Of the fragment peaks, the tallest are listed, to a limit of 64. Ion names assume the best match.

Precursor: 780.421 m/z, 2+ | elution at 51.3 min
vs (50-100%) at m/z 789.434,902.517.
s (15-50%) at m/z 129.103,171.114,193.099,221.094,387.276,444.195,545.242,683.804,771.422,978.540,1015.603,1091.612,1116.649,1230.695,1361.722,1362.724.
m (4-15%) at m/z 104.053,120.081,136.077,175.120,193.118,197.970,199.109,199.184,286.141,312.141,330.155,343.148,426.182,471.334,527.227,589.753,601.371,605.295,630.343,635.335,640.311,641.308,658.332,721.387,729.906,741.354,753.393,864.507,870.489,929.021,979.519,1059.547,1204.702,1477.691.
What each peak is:
mz,ion
175.120,y1
387.276,y3
601.371,y5
789.434,y7
902.517,y8
1015.603,y9
1116.649,y10
1230.695,y11
1361.722,y12
729.906,y13++
199.109,b2
330.155,b3
444.195,b4
545.242,b5
658.332,b6
771.422,b7
721.387,y13-NH3++
312.141,b3-H2O
426.182,b4-H2O
527.227,b5-H2O
640.311,b6-H2O
641.308,b6-NH3
753.393,b7-H2O
171.114,a2
343.148,int PMN
104.053,M immonium
1362.724,y12 iso1
Proposed sequence: TPMNTILGMVDVLR
Match probability: 99%
Mods: none | Explained intensity: 64% | Precursor neutral mass: 1558.827 Da | Stretches of unproven order: G8-M9, V10-D11, V12-L13

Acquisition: Sample conditions: material: cells; genotype: wild type; treatment: electron donor: methanol; dose: 20 mM; medium: sulfate basal medium with cobalt and vitamin B12; time: mid-exponential phase. Digestion of the proteins employed trypsin. Instrument: Orbitrap Exploris 480; fragmentation: HCD.